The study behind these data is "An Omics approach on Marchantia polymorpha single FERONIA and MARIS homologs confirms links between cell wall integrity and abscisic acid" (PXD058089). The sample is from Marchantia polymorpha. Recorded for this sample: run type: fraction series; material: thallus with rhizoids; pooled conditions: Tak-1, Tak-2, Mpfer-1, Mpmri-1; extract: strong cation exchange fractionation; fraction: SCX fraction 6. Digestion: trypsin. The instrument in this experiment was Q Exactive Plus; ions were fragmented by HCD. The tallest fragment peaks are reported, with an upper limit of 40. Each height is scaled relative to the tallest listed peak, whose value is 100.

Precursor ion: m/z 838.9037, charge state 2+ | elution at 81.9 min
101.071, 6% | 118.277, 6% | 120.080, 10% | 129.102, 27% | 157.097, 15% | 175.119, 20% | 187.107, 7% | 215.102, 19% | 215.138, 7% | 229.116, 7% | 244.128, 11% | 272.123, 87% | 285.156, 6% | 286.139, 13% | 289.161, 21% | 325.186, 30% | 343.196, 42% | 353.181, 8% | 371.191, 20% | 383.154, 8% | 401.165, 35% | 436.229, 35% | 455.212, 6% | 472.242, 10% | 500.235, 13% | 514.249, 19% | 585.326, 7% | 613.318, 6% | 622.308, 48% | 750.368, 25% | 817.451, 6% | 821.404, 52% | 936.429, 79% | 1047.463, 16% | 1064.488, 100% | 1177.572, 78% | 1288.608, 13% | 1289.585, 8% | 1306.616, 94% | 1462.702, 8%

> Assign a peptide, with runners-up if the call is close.
VDGVELQDAQWFNR - high

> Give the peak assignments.
101.071 = immonium Q, 120.080 = immonium F, 129.102 = int. GV-CO, 157.097 = int. GV, 175.119 = y1, 187.107 = a2, 215.102 = b2, 229.116 = int. VE, 244.128 = a3, 272.123 = b3, 286.139 = int. GVE, 289.161 = y2, 343.196 = a4, 353.181 = b4-H2O, 371.191 = b4, 401.165 = int. DGVE, 436.229 = y3, 472.242 = a5, 500.235 = b5, 585.326 = a6, 613.318 = b6, 622.308 = y4, 750.368 = y5, 821.404 = y6, 936.429 = y7, 1047.463 = y8-NH3, 1064.488 = y8, 1177.572 = y9, 1288.608 = y10-H2O, 1289.585 = y10-NH3, 1306.616 = y10, 1462.702 = y12

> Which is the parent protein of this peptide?
NAD(+) diphosphatase (Mp_1g00430, A0AAF6AJY5), residues 343 to 356; it is shared, with other genes numbering 1.

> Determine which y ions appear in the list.
y1, y2, y3, y4, y5, y6, y7, y8, y9, y10 and y12.

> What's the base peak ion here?
The ion at m/z 1064.488 is y8, corresponding to the last 8 residues (QDAQWFNR), charge 1+.